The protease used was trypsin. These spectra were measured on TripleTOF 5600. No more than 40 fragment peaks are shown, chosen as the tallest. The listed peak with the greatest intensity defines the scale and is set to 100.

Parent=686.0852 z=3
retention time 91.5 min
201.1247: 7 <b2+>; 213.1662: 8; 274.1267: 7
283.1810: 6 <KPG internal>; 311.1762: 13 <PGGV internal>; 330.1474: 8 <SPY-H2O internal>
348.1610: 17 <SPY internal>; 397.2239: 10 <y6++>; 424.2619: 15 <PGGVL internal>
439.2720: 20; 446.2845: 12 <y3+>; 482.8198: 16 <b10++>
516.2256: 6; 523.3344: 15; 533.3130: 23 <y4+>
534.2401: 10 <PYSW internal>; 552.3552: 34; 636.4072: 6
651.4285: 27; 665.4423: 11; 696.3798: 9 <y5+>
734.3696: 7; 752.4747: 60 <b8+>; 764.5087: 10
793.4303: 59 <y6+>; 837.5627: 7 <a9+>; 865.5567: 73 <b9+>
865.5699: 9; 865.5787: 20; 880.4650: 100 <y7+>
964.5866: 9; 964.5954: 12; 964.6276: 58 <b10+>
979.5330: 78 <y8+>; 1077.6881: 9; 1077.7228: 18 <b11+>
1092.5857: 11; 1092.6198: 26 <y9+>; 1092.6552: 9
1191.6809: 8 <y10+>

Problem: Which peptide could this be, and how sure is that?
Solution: SLIKPGGVLVLVSPYSWLK, high

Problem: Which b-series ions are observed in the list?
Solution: b2, b8, b9, b10 and b11.

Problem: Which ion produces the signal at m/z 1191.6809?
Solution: The annotation at m/z 1191.6809 is y10+, which stands for the last 10 residues (VLVSPYSWLK), charge 1+.

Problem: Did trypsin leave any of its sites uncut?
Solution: None were missed.

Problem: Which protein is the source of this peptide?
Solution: Methyltransferase type 11 domain-containing protein (CHLRE_12g503650v5, A8IJL8), residues 221 to 239.